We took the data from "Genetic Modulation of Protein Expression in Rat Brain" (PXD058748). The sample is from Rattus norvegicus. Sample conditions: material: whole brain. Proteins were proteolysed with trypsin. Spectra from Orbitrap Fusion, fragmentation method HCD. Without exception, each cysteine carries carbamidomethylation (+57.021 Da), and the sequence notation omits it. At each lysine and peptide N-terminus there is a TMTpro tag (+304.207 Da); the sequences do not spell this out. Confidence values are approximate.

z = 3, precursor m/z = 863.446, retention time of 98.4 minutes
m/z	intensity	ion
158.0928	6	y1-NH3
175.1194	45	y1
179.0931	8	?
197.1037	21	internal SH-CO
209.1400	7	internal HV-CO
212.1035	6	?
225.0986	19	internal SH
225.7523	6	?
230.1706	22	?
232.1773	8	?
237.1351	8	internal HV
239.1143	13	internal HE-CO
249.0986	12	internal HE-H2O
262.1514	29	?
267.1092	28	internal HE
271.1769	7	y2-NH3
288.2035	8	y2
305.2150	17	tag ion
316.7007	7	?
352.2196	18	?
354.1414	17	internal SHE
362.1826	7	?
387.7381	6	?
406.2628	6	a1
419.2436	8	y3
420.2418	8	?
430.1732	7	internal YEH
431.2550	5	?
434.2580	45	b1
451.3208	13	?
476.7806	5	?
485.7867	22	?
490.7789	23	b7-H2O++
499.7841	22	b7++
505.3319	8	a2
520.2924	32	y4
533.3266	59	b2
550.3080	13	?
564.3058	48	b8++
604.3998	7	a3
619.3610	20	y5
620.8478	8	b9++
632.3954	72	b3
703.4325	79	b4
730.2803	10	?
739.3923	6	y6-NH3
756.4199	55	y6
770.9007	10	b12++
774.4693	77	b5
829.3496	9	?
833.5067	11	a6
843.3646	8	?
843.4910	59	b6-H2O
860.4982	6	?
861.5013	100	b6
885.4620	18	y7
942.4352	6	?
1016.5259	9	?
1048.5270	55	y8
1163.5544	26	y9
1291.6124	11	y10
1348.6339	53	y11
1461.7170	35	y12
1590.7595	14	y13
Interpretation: EVVAASHELGQDYEHVTMLR
Posterior probability: 0.99
Modified residues: only the fixed ones; Chemical formula: C106[13C]7H179N29[15N]2O36S; Monoisotopic mass: 2587.3025 Da; Bond coverage: 19 of 19; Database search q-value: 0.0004; Protein: Spectrin beta chain, non-erythrocytic 2 (Sptbn2, Q9QWN8); Protein positions: 1714-1733; Precursor neutral mass: 2587.316 Da; Residues whose order the peaks leave open: none